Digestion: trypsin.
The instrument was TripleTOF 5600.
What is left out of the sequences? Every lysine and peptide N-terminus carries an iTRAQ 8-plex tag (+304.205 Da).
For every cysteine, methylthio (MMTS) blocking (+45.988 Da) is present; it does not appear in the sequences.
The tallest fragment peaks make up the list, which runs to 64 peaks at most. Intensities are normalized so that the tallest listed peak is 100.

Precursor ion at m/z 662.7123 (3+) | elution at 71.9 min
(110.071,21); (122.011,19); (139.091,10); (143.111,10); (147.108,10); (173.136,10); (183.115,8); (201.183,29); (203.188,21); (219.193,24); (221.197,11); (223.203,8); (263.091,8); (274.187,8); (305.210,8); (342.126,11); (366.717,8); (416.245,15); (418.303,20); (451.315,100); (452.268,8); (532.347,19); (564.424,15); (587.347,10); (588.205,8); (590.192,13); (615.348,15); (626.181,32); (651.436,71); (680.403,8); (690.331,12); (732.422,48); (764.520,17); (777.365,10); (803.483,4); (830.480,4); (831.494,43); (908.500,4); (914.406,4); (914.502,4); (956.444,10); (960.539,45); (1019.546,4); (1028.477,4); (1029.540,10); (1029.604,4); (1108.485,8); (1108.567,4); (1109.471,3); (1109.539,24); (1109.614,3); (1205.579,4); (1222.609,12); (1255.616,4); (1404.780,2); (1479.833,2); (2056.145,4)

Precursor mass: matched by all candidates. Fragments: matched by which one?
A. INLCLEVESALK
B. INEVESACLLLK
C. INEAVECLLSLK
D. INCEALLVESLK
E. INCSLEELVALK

Answer: C
How many b and y ions does each candidate match? 3 for A, 3 for B, 10 for C, 4 for D and 3 for E.

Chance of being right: 99%
Explained peaks: int(CL) = 263.091; y_2-NH3++ = 274.187; b_1 = 418.303; y_1 = 451.315; b_2 = 532.347; y_3 = 651.436; b_4 = 732.422; y_4 = 764.520; b_5 = 831.494; b_6 = 960.539; b_7 = 1109.539; b_8-NH3 = 1205.579; b_8 = 1222.609